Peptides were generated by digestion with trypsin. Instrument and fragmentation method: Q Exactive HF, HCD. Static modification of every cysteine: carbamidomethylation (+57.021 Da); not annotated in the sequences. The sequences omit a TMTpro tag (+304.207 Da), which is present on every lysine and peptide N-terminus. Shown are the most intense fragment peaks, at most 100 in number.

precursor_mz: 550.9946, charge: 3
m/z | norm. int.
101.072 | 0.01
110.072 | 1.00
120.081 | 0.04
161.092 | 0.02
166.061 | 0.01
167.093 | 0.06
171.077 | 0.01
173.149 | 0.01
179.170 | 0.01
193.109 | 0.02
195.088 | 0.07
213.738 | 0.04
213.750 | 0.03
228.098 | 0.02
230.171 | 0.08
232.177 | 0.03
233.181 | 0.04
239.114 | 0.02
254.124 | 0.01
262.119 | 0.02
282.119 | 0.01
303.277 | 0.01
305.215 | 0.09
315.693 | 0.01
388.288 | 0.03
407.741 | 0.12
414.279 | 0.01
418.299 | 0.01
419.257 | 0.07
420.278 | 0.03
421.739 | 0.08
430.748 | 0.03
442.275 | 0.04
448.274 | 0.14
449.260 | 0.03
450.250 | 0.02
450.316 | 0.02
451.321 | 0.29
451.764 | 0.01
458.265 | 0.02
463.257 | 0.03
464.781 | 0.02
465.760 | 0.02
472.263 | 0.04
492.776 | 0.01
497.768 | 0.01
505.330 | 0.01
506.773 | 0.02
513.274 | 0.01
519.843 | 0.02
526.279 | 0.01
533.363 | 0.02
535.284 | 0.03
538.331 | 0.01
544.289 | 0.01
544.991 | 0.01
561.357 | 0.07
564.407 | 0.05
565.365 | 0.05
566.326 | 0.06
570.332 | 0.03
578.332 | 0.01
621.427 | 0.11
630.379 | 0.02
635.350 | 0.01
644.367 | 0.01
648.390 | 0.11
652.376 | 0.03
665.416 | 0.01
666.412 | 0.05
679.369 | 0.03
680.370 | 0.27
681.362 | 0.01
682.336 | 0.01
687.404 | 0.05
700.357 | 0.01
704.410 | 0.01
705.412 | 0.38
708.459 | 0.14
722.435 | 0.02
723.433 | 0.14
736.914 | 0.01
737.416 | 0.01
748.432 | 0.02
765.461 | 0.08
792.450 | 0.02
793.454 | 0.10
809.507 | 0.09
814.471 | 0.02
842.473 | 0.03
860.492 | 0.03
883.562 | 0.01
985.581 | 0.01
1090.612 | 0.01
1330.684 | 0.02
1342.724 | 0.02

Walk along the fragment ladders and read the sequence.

Neutral precursor mass: 1649.962 Da, from m/z 550.9946 at charge 3+.

y-ion series, C-terminus onward, starting at 19.018 (water plus a proton):
y1 451.321: +432.303 = K(+304.21)
y2 564.407: +113.086 = L/I
y3 621.427: +57.020 = G
y4 708.459: +87.032 = S
y5 809.507: +101.048 = T
y? 1090.612: +281.105 = residues left unassigned
Going from the last y ion to the whole peptide (MH+): 560.36 = residues left unassigned

For the b series, read from the N-terminus and start from a proton (1.007):
b1 448.274: +447.267 = E(+14.02) with the terminal +304.21
b2 561.357: +113.083 = L/I
b3 648.390: +87.033 = S
b4 705.412: +57.022 = G
b5 842.473: +137.061 = H

Assigned peptide E(me)ISGHTSGIK, theoretical mass 1649.960 Da. Telling L from I takes more than these masses.

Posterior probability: 90%
Peak assignments: 110.072 H immonium | 167.093 int. GH-CO | 195.088 int. GH | 239.114 int. HT | 282.119 int. SGH | 305.215 tag ion | 420.278 a1+ | 421.739 b5++ | 448.274 b1+ | 451.321 y1+ | 463.257 b6-H2O++ | 464.781 y6-H2O++ | 472.263 b6++ | 506.773 b7-H2O++ | 533.363 a2+ | 535.284 b8-H2O++ | 544.289 b8++ | 544.991 p-H2O+++ | 561.357 b2+ | 564.407 y2+ | 621.427 y3+ | 630.379 b3-H2O+ | 648.390 b3+ | 687.404 b4-H2O+ | 705.412 b4+ | 708.459 y4+ | 809.507 y5+ | 814.471 a5+ | 842.473 b5+ | 985.581 y7-H2O+ | 1090.612 y8+